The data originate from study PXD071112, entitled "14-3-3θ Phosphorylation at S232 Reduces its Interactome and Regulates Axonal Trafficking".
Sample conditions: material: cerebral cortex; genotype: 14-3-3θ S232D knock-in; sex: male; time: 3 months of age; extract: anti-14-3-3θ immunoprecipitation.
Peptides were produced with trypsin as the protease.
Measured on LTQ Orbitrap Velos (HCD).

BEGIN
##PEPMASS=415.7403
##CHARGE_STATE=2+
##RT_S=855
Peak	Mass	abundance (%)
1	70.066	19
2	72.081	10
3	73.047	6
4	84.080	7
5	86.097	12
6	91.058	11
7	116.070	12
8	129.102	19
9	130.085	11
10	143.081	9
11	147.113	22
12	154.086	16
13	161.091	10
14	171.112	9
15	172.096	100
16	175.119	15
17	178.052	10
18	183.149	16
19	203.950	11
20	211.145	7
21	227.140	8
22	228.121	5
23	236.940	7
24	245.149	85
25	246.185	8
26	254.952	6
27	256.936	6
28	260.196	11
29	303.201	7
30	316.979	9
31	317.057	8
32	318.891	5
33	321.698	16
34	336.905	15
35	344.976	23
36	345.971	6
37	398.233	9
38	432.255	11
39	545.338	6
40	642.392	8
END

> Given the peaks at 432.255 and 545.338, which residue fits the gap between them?
The separation is 113.083, consistent with leucine or isoleucine (L/I) at residue mass 113.084.

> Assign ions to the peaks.
70.066 = immonium P; 84.080 = immonium K-NH3; 86.097 = immonium L/I; 161.091 = a2; 175.119 = y1; 321.698 = y5++; 432.255 = y3; 545.338 = y4; 642.392 = y5

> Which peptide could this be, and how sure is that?
STPLKER [95%]

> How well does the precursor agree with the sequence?
The m/z calculates to 415.7402, so the error is +0.3 ppm.